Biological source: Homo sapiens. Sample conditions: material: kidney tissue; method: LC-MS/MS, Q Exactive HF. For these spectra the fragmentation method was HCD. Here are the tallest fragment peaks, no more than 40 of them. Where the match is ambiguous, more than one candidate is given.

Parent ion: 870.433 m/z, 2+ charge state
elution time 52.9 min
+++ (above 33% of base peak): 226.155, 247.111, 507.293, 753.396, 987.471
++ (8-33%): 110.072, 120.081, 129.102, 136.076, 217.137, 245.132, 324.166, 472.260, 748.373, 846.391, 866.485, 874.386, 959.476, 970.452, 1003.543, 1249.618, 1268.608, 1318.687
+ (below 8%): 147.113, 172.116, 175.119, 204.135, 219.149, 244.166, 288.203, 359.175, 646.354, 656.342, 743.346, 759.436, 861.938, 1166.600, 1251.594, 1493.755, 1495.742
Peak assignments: 753.40 is y7 | 247.11 is y2 | 987.47 is b8 | 226.16 is PK internal | 507.29 is PPSPK internal | 217.14 is a2 | 874.39 is b7 | 959.48 is a8 | 245.13 is b2 | 846.39 is a7 | 472.26 is y4 | 1268.61 is b11 | 970.45 is b8-NH3 | 866.49 is y8 | 136.08 is imm(Y) | 110.07 is imm(H) | 1003.54 is y9 | 748.37 is y13^2 | 359.18 is b3 | 1493.76 is b13 | 1166.60 is y10 | 1251.59 is b11-NH3 | 656.34 is y6 | 1495.74 is y13
Possible identities:
* MLNTNYHLPPSPKPM - confident, 99%
Modifications: none | Formula: C78H122N20O21S2 | Explained intensity: 80% | Bonds covered: 9 of 14 | Species: Homo sapiens | Residues the ladder does not order: M1-L2, T4-N5, P10-S11, P12-K13, P14-M15